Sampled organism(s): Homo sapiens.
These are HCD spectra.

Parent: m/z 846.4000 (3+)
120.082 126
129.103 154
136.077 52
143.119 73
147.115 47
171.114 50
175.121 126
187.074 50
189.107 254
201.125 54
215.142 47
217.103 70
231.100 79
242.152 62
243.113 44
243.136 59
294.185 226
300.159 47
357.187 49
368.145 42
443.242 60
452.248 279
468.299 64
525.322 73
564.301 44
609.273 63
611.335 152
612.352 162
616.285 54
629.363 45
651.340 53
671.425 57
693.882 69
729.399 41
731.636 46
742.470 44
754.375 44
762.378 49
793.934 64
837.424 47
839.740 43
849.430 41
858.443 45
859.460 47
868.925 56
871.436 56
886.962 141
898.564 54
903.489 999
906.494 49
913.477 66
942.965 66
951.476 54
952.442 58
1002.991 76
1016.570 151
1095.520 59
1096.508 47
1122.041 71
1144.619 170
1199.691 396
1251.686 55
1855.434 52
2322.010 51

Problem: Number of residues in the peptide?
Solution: It contains 23 residues.

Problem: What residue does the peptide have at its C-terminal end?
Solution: Arginine, symbol R.

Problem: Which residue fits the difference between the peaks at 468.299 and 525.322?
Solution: Subtraction gives 57.023, which matches the residue mass of glycine (G) (57.021).

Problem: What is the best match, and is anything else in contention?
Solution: LESM[+15.9949]C[+57.0215]QGEEAELQLPGHSGPPVR
How sure: near certain
Close rivals: none

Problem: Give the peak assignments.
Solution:
175.121,y1
187.074,int GE
215.142,a2
242.152,int LQ
243.136,b2
294.185,int PPV
443.242,y9-18^2
452.248,y9^2
468.299,y4
525.322,y5
564.301,y11-17^2
612.352,y6
629.363,y12^2
693.882,y13^2
729.399,y14^2
793.934,y15^2
849.430,y16-18^2
858.443,y16^2
886.962,y17^2
903.489,y9
1016.570,y10
1095.520,y20-18^2
1144.619,y11